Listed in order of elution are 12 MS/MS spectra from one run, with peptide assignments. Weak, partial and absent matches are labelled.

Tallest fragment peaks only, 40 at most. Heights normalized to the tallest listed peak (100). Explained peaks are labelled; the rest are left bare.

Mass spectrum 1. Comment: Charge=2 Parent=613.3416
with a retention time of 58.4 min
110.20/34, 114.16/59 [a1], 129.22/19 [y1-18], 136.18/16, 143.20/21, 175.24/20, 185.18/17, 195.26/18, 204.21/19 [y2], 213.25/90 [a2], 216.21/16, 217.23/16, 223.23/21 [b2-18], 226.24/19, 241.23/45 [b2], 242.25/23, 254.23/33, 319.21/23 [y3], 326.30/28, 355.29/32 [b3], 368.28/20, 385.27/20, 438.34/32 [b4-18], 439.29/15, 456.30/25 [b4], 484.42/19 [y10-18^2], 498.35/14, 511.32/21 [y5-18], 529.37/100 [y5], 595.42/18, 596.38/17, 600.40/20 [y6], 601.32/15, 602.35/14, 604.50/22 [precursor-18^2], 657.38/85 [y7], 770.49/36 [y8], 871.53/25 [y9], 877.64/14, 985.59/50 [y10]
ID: (ac)-VVNTLGAPIDGK - likely, 80%

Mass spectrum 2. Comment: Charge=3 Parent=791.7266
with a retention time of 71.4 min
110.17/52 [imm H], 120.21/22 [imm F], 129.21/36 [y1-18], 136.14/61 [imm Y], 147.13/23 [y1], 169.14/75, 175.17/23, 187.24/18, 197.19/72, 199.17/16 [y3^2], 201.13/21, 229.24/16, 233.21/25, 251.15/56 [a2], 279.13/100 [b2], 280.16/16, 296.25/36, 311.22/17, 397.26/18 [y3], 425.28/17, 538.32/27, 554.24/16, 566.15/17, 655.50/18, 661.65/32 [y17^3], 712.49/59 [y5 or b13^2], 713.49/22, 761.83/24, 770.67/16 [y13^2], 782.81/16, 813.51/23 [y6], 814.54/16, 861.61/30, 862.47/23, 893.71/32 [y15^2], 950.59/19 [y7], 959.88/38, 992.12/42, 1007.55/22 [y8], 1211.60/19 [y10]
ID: YDIPVVM(ox)QTVGFGHTPW(diox)HIK - very likely, 85%
Calculated monoisotopic mass: 2372.1623 Da
Mass error: -1.8 ppm

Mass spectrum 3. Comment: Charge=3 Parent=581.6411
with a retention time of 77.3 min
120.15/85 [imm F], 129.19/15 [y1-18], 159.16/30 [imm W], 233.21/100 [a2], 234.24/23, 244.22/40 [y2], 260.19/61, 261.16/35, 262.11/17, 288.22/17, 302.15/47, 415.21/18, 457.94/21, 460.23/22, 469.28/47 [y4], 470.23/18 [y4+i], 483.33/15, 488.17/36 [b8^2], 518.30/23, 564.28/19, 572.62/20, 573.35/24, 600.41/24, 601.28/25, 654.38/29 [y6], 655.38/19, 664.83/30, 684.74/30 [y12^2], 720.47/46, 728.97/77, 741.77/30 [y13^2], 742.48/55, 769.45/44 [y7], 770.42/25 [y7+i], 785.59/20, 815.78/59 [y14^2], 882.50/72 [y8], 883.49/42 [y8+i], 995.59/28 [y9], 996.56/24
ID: IFN(deam)ADWIIDGKPQPK - likely, 75% / IFNADWIIDGKPQ(deam)PK - long shot, 15%
The site of the modification is ambiguous.

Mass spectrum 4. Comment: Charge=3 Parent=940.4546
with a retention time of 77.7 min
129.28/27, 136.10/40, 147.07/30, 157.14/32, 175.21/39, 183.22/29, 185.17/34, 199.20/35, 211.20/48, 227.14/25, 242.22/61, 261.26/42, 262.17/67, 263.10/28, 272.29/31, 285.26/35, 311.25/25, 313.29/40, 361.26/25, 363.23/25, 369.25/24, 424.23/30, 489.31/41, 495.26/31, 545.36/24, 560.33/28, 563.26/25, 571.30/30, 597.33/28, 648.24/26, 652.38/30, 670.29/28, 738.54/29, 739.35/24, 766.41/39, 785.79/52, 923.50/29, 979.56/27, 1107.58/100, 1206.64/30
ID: no reliable match

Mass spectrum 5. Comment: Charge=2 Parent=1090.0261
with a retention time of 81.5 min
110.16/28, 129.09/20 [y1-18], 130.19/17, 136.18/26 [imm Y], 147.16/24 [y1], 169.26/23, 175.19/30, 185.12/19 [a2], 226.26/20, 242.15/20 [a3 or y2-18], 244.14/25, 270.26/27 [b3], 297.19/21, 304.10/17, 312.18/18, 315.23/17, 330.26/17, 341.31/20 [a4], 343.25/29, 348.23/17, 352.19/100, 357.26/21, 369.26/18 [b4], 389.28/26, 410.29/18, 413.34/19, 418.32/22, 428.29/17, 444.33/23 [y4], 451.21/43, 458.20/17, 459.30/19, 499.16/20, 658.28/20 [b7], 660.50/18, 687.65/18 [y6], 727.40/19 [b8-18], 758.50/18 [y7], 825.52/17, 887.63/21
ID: (+26)-DAGVM(ox)AASWAQYQAQDALIK - long shot, 35%

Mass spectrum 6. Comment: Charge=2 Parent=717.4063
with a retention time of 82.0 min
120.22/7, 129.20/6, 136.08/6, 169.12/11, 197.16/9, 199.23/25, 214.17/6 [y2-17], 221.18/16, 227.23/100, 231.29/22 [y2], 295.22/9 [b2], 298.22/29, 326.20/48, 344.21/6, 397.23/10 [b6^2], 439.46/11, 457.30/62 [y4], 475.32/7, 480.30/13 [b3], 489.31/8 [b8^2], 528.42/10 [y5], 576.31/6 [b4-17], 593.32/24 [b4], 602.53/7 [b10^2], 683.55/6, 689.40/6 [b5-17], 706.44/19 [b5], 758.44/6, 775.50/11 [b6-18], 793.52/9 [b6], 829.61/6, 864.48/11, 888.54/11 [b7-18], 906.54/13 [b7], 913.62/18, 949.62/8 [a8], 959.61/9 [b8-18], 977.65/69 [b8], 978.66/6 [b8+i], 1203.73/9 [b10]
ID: FM(ox)K(cam)IISLAPEVL - likely, 75%

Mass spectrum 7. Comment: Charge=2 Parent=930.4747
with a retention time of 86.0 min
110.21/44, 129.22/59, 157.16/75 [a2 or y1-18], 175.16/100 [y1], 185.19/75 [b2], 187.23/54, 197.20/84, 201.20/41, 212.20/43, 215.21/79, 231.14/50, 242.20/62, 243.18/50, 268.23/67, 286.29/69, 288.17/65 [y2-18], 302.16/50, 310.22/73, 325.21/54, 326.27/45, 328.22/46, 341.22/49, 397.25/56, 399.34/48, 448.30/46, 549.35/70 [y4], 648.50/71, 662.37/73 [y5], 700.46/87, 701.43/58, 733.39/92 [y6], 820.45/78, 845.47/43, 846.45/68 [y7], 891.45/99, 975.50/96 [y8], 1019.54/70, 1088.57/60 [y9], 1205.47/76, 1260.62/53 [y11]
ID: ALVEANGDIELAIENMR with an M+2 precursor - near certain, 99%
Calculated monoisotopic mass: 1856.9302 Da

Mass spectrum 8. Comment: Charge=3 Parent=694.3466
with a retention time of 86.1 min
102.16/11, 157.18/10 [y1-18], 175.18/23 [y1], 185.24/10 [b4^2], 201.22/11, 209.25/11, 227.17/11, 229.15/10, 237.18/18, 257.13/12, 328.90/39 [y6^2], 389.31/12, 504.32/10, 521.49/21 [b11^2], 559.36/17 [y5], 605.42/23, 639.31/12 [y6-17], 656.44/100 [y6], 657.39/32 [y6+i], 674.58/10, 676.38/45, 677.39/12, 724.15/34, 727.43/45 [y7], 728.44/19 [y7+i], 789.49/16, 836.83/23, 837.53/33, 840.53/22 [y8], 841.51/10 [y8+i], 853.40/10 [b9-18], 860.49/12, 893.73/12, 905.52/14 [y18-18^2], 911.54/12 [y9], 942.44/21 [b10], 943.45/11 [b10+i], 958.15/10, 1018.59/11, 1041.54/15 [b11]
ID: GPVDND(-h2o)GFSAVEAIAPGVIDR - long shot, 15% / GPVD(-h2o)NDGFSAVEAIAPGVIDR - long shot, 10% / GPVDNDGFS(-h2o)AVEAIAPGVIDR - long shot, 10%
The site of the modification is ambiguous.

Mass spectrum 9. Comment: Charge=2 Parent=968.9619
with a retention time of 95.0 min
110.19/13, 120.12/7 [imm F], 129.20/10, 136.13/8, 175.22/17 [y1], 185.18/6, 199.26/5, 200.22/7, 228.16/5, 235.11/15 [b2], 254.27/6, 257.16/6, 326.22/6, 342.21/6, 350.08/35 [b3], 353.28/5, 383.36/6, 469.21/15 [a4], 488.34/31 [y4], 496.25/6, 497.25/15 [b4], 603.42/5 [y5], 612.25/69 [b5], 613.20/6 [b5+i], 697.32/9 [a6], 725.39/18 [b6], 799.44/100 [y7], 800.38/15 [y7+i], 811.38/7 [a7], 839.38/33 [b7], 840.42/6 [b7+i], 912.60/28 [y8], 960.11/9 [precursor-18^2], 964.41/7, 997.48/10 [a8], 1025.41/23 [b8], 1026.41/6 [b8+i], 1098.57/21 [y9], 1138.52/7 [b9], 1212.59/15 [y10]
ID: HN(-nh3)DFDLNWIPVDAIER - likely, 75%

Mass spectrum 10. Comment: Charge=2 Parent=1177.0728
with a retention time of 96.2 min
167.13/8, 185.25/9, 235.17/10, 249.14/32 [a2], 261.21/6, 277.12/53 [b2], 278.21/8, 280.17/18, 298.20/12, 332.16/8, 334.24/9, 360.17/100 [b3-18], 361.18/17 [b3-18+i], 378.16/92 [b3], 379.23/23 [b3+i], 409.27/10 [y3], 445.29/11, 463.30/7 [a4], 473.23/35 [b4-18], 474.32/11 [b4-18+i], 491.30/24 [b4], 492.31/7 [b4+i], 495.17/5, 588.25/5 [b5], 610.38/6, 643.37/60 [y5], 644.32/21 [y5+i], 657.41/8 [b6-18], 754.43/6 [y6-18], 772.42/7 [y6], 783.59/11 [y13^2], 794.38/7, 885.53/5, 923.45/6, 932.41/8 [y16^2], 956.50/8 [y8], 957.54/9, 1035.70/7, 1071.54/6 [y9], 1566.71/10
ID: (+26)-SYTLPSLPYAYDALEPHFDK - very likely, 90%
Calculated monoisotopic mass: 2352.1314 Da
Mass error: -0.2 ppm

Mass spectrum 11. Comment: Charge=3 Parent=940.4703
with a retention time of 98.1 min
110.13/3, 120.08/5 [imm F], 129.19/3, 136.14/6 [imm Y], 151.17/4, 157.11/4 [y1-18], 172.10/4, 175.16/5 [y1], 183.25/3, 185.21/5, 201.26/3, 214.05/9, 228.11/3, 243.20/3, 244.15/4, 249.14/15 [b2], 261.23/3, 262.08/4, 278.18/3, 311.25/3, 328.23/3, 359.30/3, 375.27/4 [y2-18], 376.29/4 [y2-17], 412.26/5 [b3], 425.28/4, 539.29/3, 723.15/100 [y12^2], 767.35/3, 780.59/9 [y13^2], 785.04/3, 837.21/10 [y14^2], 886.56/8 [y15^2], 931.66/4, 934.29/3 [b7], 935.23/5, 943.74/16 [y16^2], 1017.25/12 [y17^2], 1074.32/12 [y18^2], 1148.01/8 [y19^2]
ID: TM(ox)YNFNFNVLDPYVVRPVAVAW(diox)R - very likely, 85%
Calculated monoisotopic mass: 2818.3901 Da
Mass error: -0.4 ppm

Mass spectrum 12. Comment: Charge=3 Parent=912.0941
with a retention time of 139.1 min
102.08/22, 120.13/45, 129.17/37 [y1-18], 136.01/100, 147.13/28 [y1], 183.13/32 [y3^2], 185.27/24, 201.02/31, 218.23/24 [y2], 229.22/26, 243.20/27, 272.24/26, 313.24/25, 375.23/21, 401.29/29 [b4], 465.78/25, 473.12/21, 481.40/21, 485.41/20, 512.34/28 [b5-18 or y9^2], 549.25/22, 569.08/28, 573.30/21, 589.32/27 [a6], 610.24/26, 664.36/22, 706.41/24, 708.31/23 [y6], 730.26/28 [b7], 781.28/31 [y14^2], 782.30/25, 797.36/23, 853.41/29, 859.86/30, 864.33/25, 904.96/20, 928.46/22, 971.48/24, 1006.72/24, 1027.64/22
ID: TPMAESIARQSNPDDPESVLTEM(ox)AK with an M+1 precursor - toss-up, 40% / TPMAESIARQSNPDDPESVLTEMSK with an M+1 precursor - long shot, 10% / TPM(ox)AESIARQSNPDDPESVLTEMAK with an M+1 precursor - long shot, 5%

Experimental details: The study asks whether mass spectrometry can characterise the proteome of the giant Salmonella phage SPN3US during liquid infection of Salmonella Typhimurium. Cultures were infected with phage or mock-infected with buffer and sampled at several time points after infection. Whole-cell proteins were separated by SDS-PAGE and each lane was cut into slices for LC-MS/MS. Sample details: organism: Salmonella enterica serovar Typhimurium; material: cells; medium: M9CA medium with glucose. Cleavage enzyme: trypsin. The experiment used Orbitrap Fusion Lumos as its mass spectrometer. Low-resolution MS/MS; allow 0.5 m/z on fragment masses.